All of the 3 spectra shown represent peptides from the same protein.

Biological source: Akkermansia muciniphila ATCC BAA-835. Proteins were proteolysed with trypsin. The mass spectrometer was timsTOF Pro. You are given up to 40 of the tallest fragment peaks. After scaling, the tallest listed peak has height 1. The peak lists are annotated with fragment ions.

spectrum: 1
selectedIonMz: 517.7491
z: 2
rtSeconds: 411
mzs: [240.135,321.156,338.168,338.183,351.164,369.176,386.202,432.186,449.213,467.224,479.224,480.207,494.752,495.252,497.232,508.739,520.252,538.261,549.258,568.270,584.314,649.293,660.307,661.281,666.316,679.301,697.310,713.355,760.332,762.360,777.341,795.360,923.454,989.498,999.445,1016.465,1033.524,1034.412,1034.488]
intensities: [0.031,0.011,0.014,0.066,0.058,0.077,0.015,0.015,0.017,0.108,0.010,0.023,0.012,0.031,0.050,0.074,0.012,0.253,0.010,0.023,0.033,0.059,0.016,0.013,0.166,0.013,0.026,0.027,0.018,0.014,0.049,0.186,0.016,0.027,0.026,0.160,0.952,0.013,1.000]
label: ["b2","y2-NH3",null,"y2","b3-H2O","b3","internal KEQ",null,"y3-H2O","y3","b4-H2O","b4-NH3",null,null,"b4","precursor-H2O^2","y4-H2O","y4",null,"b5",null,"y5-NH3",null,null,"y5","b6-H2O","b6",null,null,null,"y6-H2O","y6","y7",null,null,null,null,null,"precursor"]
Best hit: (pyro)-QKEQAEYR
P(correct): 99%

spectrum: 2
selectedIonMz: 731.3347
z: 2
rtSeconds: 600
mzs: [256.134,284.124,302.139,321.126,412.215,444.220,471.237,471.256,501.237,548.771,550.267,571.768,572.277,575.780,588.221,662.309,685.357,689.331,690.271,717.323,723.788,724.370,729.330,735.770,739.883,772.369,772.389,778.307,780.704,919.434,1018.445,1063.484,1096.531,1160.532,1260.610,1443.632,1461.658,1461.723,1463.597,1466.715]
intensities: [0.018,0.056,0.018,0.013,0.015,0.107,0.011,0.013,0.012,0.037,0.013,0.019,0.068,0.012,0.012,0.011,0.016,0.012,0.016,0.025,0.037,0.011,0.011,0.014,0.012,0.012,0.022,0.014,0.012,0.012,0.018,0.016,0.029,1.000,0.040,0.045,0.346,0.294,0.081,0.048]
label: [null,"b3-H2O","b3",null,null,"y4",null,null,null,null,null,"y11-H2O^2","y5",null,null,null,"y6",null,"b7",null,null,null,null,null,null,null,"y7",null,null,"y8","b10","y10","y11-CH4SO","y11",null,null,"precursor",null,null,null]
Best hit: DSVPSGM(ox)SIQPGDR
P(correct): 99%

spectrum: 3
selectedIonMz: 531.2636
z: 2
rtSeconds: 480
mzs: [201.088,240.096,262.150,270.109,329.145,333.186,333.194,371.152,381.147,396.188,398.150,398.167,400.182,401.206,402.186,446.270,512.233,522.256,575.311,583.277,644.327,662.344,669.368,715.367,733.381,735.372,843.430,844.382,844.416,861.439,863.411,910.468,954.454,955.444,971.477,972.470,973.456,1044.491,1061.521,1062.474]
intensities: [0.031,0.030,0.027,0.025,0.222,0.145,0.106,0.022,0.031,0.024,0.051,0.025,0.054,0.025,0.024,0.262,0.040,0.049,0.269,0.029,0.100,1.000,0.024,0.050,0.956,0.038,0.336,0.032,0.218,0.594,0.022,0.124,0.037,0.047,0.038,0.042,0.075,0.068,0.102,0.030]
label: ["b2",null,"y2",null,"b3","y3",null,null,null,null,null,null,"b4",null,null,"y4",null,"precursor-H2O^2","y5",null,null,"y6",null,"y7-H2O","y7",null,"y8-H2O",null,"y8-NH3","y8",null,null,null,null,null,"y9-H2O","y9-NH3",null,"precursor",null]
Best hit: AEQASELASR
P(correct): 99%

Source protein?
Uncharacterized protein (Amuc_1230, B2URH0).

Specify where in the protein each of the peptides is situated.
AEQASELASR (163-172), QKEQAEYR (173-180), DSVPSGMSIQPGDR (247-260).

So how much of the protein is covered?
The covered part amounts to 32 of 271 residues (12%).